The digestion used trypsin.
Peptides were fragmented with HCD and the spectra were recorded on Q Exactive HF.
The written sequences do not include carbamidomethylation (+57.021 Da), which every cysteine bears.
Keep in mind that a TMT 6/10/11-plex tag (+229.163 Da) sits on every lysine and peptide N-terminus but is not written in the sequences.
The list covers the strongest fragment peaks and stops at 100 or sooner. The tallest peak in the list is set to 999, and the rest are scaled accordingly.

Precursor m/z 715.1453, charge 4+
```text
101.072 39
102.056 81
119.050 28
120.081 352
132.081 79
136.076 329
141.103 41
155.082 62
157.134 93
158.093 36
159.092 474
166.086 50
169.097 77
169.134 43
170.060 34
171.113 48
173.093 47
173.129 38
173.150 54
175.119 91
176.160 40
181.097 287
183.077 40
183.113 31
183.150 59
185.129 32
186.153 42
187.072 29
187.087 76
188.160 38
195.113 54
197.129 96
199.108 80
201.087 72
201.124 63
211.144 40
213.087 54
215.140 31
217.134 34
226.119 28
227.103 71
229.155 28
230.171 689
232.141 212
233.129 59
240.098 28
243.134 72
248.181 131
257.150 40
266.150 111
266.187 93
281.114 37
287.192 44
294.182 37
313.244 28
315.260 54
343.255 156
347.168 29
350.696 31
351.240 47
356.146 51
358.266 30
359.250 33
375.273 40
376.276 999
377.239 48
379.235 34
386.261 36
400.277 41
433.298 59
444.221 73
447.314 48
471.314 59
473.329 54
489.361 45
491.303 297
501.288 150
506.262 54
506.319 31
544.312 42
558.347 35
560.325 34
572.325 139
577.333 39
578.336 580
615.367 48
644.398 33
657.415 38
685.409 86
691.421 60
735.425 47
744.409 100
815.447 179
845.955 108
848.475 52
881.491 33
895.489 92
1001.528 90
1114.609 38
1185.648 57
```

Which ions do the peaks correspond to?
ion	m/z
y1	376.28
y2	491.30
y3	578.34
y4	691.42
b1	343.26
b2	400.28
b3	471.31
b4	558.35
b5	615.37
b6	744.41
b7	815.45
b8	1001.53
b9	1114.61
b10	1185.65
y1-H2O	358.27
y1-NH3	359.25
y3-H2O	560.33
a1	315.26
imm(E)	102.06
imm(W)	159.09
cleaved tag	230.17

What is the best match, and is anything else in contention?
LGASGEAWIAPM[Oxidation]LPDVIEALSDK
Confidence: firm

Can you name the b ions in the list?
b1, b2, b3, b4, b5, b6, b7, b8, b9 and b10.

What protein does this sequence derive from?
ABC transporter domain-containing protein (EHUX00137_LOCUS14760, A0A7S3W9T2), residues 93 to 115 (shared; other genes: 1).